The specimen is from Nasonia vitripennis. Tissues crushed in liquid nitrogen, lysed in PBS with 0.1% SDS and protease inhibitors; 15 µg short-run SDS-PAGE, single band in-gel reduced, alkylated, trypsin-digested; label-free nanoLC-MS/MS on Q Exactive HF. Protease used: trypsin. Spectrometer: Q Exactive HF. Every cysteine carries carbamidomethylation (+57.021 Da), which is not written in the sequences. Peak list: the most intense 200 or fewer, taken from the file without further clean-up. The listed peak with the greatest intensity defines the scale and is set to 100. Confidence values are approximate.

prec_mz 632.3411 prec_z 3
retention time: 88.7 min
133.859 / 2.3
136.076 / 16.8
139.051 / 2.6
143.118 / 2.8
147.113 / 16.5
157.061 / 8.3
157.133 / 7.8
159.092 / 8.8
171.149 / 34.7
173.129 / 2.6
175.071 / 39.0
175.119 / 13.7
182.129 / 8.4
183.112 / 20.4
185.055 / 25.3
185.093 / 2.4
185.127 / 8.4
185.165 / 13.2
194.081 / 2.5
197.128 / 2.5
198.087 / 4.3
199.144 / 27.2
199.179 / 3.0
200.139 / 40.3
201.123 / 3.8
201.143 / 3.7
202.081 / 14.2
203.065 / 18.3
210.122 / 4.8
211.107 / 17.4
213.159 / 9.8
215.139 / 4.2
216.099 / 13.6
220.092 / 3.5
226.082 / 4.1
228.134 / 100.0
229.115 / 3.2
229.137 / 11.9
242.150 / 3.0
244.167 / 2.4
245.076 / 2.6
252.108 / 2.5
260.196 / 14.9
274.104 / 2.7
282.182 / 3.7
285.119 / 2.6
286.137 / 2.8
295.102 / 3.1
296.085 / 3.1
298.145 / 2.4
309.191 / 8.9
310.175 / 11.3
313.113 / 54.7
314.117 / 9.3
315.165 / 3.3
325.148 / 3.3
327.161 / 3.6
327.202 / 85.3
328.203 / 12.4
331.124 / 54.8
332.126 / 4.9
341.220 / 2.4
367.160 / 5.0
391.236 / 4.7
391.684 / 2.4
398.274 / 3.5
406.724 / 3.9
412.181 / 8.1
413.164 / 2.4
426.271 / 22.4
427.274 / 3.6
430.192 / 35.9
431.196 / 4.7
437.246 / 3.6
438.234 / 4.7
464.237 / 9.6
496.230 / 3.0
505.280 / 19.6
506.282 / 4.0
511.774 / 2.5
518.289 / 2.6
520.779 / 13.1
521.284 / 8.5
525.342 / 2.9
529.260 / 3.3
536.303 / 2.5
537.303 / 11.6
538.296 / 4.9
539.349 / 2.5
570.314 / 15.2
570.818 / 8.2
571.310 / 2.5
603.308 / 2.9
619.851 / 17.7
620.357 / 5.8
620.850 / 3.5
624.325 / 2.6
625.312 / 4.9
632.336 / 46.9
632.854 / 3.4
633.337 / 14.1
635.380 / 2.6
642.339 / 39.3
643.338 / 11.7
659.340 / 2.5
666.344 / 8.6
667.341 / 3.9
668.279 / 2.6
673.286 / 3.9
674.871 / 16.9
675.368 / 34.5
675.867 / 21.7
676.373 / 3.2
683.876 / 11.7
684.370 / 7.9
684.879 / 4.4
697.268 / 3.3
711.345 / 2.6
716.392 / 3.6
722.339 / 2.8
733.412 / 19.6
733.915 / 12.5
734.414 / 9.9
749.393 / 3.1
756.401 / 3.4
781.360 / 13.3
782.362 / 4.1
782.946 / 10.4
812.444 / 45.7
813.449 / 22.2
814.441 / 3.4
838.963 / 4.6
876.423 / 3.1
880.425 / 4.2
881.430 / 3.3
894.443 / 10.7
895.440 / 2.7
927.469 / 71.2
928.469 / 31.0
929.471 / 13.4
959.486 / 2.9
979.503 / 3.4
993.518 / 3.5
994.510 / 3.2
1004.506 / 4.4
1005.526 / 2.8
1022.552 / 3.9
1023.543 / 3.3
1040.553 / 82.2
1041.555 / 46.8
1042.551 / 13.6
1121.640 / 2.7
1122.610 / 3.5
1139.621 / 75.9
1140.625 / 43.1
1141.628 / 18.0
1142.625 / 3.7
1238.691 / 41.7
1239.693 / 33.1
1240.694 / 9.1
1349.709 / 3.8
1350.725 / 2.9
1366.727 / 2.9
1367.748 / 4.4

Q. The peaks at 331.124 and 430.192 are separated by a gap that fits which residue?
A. The distance between the peaks is 99.068, which fits the residue mass of valine (V), 99.068.

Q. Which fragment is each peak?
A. 147.113 = y_1 +K, 260.196 = y_2 +L, 391.236 = y_3 +M, 505.280 = y_4 +N, 642.339 = y_5 +H, 812.444 = y_7 +GI, 406.724 = y_7^2+, 927.469 = y_8 +D, 464.237 = y_8^2+, 1040.553 = y_9 +L, 520.779 = y_9^2+, 1139.621 = y_10 +V, 570.314 = y_10^2+, 1238.691 = y_11 +V, 619.851 = y_11^2+, 683.876 = y_12^2+ +Q, 733.412 = y_13^2+ +V, 782.946 = y_14^2+ +V, 203.065 = b_2 +DS, 331.124 = b_3 +Q, 430.192 = b_4 +V, 529.260 = b_5 +V, 625.312 = y_5-NH3, 1022.552 = y_9-H2O, 511.774 = y_9-H2O^2+, 1349.709 = y_12-NH3, 674.871 = y_12-H2O^2+, 675.368 = y_12-NH3^2+, 185.055 = b_2-H2O, 313.113 = b_3-H2O, 412.181 = b_4-H2O, 413.164 = b_4-NH3, 175.071 = a_2, 632.336 = p^3+, 171.149 = int VV-CO, 185.165 = int VL-CO, 198.087 = int SQ-H2O, 199.144 = int VV, 200.139 = int QV-CO, 213.159 = int VL, 216.099 = int SQ, 228.134 = int QV, 252.108 = int HN, 286.137 = int LDG, 315.165 = int SQV, 327.202 = int QVV, 426.271 = int VVQV, 496.230 = int IHNM, 201.143 = int QV-CO isotope, 229.137 = int QV isotope, 314.117 = b_3-H2O isotope, 328.203 = int QVV isotope, 332.126 = b_3 isotope, 427.274 = int VVQV isotope, 431.196 = b_4 isotope, 506.282 = y_4 isotope, 521.284 = y_9^2+ isotope, 570.818 = y_10^2+ isotope, 620.357 = y_11^2+ isotope, 643.338 = y_5 isotope, 675.867 = y_12-NH3^2+ isotope, 676.373 = y_12-NH3^2+ 2nd isotope, 733.915 = y_13^2+ isotope, 734.414 = y_13^2+ 2nd isotope, 813.449 = y_7 isotope, 928.469 = y_8 isotope, 929.471 = y_8 2nd isotope, 1041.555 = y_9 isotope, 1042.551 = y_9 2nd isotope, 1140.625 = y_10 isotope, 1141.628 = y_10 2nd isotope, 1142.625 = y_10 3rd isotope, 1239.693 = y_11 isotope, 1240.694 = y_11 2nd isotope

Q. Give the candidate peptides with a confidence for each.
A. DSQVVQVVLDGIHNMLK 99%

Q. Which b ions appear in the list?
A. b2, b3, b4 and b5.

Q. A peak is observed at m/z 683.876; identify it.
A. The ion y_12^2+ gives the peak at m/z 683.876; it corresponds to the last 12 residues (QVVLDGIHNMLK), charge 2+.

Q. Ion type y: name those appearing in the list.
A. y1, y2, y3, y4, y5, y7, y8, y9, y10, y11, y12, y13 and y14.